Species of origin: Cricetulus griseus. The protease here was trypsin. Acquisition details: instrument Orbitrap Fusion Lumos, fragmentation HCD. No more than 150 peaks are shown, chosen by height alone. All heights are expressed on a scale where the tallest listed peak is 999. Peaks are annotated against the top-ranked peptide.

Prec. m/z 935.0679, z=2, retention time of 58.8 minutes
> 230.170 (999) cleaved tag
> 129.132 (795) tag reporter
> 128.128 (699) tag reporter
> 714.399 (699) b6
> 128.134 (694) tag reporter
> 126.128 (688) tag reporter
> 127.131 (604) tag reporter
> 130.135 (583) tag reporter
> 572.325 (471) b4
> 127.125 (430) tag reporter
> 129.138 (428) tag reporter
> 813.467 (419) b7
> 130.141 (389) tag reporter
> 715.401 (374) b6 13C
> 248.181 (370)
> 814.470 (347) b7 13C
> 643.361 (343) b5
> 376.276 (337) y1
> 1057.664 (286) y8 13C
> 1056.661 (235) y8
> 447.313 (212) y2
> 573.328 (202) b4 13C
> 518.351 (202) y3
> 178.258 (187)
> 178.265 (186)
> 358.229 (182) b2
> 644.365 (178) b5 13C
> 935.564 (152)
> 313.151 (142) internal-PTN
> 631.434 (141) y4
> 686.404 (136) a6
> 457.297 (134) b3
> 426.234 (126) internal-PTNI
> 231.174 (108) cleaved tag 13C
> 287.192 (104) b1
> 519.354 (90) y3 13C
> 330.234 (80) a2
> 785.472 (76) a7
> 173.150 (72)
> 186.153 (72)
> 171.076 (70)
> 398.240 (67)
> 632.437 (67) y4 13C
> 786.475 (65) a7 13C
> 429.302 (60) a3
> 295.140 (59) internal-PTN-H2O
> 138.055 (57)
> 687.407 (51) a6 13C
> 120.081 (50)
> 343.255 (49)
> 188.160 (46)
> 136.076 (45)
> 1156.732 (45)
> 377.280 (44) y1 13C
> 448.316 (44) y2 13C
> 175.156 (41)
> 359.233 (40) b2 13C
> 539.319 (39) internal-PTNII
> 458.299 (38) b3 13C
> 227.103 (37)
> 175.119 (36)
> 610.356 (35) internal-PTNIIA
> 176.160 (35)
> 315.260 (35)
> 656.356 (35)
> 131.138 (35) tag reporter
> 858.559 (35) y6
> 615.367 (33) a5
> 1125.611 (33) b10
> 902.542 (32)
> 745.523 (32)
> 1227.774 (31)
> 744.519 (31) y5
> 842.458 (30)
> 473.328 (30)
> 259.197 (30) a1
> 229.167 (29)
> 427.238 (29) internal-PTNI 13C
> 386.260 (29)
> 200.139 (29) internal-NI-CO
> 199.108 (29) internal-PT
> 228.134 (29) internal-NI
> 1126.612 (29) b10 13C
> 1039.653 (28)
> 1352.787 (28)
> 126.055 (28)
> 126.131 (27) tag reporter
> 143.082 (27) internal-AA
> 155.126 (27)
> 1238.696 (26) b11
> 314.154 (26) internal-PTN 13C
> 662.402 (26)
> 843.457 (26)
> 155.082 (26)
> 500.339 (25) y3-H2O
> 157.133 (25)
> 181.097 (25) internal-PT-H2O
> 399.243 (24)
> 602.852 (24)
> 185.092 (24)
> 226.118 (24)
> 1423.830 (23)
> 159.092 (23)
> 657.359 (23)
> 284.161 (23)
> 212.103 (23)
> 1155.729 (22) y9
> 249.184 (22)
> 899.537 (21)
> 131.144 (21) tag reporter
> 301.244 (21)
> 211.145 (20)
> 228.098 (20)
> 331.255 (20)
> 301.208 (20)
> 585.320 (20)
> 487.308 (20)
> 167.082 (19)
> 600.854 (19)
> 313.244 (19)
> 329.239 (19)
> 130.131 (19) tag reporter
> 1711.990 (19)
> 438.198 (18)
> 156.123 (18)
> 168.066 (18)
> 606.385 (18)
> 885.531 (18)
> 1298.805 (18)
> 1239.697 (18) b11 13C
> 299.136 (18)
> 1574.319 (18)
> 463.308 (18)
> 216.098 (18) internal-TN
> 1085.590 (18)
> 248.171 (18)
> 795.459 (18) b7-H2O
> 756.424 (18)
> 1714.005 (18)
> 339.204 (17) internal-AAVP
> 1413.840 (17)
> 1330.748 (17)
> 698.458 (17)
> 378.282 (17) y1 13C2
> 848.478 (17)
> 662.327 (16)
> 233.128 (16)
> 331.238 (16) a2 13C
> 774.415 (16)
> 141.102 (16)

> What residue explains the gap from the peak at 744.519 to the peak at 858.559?
The two peaks differ by 114.040; this matches asparagine (N), residue mass 114.043.

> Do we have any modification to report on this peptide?
Yes, modified as follows: a TMT 6/10/11-plex tag on the N-terminus and a TMT 6/10/11-plex tag on K15.

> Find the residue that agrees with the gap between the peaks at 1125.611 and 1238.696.
The residue matching the gap of 113.085 is leucine or isoleucine (L/I), residue mass 113.084.

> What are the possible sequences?
[+229.1629]-GAVDAAVPTNIIAAK[+229.1629]
How sure: confident, 99%